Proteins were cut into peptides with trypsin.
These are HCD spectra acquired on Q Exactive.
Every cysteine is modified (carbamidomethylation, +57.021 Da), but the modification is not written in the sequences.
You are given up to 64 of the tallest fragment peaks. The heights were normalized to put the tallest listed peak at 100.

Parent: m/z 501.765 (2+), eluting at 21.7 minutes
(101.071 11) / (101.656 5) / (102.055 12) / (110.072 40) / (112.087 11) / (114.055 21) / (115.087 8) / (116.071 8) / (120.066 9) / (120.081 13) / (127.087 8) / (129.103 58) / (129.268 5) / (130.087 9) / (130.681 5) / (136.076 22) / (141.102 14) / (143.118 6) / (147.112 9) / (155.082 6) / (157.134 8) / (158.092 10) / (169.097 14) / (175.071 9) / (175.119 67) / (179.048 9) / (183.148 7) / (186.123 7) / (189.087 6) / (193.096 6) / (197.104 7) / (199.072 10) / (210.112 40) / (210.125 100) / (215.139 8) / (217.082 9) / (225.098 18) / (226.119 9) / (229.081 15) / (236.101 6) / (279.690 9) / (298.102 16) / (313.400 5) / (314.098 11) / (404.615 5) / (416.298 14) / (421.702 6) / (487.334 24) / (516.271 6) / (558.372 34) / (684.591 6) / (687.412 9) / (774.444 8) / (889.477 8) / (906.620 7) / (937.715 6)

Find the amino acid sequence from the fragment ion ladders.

Neutral precursor mass: 1001.515 Da, from m/z 501.765 at charge 2+.

y series, C-terminal end first, starting from the mass of water plus a proton (19.018):
y1 175.119: +156.101 = R
y3 416.298: +241.179 = possibly K + L/I (order not shown)
y4 487.334: +71.036 = A
y5 558.372: +71.038 = A
y6 687.412: +129.040 = E
y7 774.444: +87.032 = S
y8 889.477: +115.033 = D
Last y ion to MH+: 113.05 = A with the terminal +42.01

b ions: N-terminus first, starting mass one proton (1.007):
b1 114.055: +113.048 = A with the terminal +42.01
b2 229.081: +115.026 = D

From these steps alone: [Acetyl]-ADSEAA(241.179 Da)R.

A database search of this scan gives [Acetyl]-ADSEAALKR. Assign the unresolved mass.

LK accounts for the 241.179 gap (calc. 241.179).
Its calculated mass is 1001.514 Da, and the precursor gives 1001.515.

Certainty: very high, 99%
Peak identities: y1 175.12, y3 416.30, y4 487.33, y5 558.37, y5²⁺ 279.69, y6 687.41, y7 774.44, y8 889.48, b1 114.06, b2 229.08, y1-NH3 158.09, b3-H2O 298.10, imm(E) 102.06, imm(R-NH3) 112.09